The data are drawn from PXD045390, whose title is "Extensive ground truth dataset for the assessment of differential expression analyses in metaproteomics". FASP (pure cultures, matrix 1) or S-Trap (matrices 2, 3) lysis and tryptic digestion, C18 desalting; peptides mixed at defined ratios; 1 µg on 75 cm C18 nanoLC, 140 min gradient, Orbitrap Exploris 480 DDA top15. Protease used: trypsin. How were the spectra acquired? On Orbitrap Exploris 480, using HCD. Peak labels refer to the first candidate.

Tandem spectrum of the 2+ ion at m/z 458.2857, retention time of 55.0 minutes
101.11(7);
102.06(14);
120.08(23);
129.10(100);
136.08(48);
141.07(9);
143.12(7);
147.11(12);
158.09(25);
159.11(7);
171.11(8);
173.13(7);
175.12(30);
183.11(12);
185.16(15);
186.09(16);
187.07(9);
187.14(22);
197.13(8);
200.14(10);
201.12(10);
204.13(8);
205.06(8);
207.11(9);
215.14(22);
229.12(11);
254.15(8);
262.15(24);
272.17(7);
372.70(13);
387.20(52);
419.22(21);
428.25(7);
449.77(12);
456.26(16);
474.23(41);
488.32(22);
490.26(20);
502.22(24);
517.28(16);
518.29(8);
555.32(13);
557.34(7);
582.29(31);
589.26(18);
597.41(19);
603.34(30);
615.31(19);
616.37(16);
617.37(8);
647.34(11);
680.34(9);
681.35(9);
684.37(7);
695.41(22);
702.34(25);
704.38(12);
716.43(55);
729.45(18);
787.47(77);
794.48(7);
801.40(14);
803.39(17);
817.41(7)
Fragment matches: {"175.12": "y1 +R", "262.15": "y2 +S", "488.32": "y4 +LL", "603.34": "y5 +D", "716.43": "y6 +L", "787.47": "y7 +A", "200.14": "b2 +KA", "428.25": "b4 +LD", "158.09": "y1-NH3", "183.11": "b2-NH3", "101.11": "a1", "449.77": "parent-NH3++"}
Matches:
* KALDLLSR	99%
Molecular formula: C40H74N12O12 | Calculated monoisotopic mass: 914.5549 Da | Mass error: +2.1 ppm | Backbone bonds with an ion: 6 of 7 | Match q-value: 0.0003
Apparently also in the isolation window: RDAIVESITGQGK, charge 3, m/z 458.58; its peaks: y1 147.11, y2 204.13, b4 456.26, y5 490.26, b5 555.32, b6 684.37